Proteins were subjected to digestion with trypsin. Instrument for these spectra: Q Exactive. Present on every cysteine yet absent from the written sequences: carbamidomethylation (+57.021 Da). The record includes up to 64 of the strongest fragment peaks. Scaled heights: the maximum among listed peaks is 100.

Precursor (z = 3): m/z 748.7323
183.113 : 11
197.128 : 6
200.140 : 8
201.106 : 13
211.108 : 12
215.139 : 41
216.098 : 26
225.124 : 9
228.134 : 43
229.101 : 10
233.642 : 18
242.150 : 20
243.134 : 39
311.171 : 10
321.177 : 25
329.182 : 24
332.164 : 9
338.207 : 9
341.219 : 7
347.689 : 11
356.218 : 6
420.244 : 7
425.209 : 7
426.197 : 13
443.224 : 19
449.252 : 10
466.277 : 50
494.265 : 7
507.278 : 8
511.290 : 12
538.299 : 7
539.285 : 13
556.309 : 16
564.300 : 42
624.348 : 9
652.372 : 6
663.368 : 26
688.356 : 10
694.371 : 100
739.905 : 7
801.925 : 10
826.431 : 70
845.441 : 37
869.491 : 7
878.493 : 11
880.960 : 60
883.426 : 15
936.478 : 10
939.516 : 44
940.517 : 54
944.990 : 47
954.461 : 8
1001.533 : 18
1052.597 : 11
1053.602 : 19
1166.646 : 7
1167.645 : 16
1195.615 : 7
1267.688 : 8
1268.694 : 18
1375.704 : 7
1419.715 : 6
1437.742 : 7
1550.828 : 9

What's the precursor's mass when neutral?
Neutral mass = 3 × (m/z − 1.00728) = 2243.175 Da.

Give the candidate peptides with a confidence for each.
ELLQASARPPTSDAIPMPPPR [0.99]

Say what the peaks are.
201.106 (int PM-CO); 215.139 (a2+); 225.124 (b2-H2O+); 229.101 (int PM); 233.642 (y4++); 242.150 (int LQ); 243.134 (b2+); 338.207 (b3-H2O+); 347.689 (y6++); 356.218 (b3+); 449.252 (y4-NH3+); 466.277 (y4+); 688.356 (y13++); 694.371 (y6+); 801.925 (y15++); 845.441 (y16++); 869.491 (b8+); 878.493 (y8+); 880.960 (y17++); 936.478 (y18-NH3++); 944.990 (y18++); 1001.533 (y19++); 1375.704 (y13+); 1419.715 (b14-H2O+); 1437.742 (b14+); 1550.828 (b15+)
Probably co-isolated: LNTNLIYVGSVSSK, 2+, precursor 747.91. Ions: 228.134 (b2+); 321.177 (y3+); 329.182 (b3+); 420.244 (y4+); 443.224 (b4+); 507.278 (y5+); 556.309 (b5+); 564.300 (y6+); 663.368 (y7+); 826.431 (y8+); 939.516 (y9+); 1052.597 (y10+); 1166.646 (y11+); 1267.688 (y12+)